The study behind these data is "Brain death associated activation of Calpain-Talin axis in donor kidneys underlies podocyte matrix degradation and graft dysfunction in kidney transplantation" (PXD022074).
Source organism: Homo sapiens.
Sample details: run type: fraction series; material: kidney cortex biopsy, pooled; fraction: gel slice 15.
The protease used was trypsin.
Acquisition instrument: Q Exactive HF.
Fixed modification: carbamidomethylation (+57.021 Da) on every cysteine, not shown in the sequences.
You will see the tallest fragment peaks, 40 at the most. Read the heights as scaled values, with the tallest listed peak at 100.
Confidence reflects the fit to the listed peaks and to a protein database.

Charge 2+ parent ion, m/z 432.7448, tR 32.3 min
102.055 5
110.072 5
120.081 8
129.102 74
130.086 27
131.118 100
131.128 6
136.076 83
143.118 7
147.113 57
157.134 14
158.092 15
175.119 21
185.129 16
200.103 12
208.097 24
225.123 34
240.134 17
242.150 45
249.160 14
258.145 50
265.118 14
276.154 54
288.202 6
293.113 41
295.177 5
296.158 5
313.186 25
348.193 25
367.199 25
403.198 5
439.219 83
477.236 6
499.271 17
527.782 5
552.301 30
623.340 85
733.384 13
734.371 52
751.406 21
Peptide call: LQALYEK (99%)
Mods: none
Molecular formula: C40H65N9O12
Bonds covered: 6 of 6
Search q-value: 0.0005
Protein: L-2-hydroxyglutarate dehydrogenase, mitochondrial (L2HGDH, Q9H9P8)
Residues: 149-155
What each peak is:
102.055 5 immonium E
110.072 5 none
120.081 8 none
129.102 74 y1-H2O
130.086 27 y1-NH3
131.118 100 none
131.128 6 none
136.076 83 immonium Y
143.118 7 none
147.113 57 y1
157.134 14 int AL-CO
158.092 15 none
175.119 21 none
185.129 16 int AL
200.103 12 int QA
208.097 24 none
225.123 34 b2-NH3
240.134 17 none
242.150 45 b2
249.160 14 none
258.145 50 y2-H2O
265.118 14 int YE-CO
276.154 54 y2
288.202 6 none
293.113 41 int YE
295.177 5 b3-H2O
296.158 5 b3-NH3
313.186 25 b3
348.193 25 int ALY
367.199 25 y6-H2O(2+)
403.198 5 none
439.219 83 y3
477.236 6 int ALYE
499.271 17 none
527.782 5 none
552.301 30 y4
623.340 85 y5
733.384 13 y6-H2O
734.371 52 y6-NH3
751.406 21 y6